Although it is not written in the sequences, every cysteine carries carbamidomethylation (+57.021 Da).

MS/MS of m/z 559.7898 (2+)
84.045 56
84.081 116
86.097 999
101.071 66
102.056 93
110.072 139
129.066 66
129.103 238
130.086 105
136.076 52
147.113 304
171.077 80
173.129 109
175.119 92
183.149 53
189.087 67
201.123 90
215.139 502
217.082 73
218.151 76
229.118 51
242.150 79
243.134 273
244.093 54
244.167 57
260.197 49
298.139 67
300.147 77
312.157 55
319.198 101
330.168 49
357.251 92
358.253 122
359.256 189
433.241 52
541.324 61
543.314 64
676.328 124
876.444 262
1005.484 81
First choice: IESLDQNTAK
Match probability: 99%
Modified residues: none | Molecular formula: C46H79N13O19 | Calculated monoisotopic mass: 1117.5615 Da | Precursor mass error: +3.2 ppm | Intensity explained: 73% | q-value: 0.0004 | Precursor neutral mass: 1117.565 Da | Residues whose order the peaks leave open: D5-Q6
Labelled peaks: 84.045 immonium E-18 | 84.081 immonium K-17 | 86.097 immonium L/I | 101.071 immonium Q | 102.056 immonium E | 129.103 y1-18 | 130.086 y1-17 | 147.113 y1 | 189.087 ES-28 internal | 201.123 y2-17 | 215.139 a2 | 217.082 ES internal | 218.151 y2 | 229.118 LD internal | 243.134 b2 | 244.093 DQ internal | 312.157 b3-18 | 319.198 y3 | 330.168 b3 | 433.241 y4 | 676.328 y6 | 876.444 y8 | 1005.484 y9

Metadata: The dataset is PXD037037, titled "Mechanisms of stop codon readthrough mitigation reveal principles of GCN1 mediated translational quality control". The study covers Caenorhabditis elegans and Homo sapiens. Enzyme: trypsin. Spectra from Q Exactive HF, fragmentation method HCD.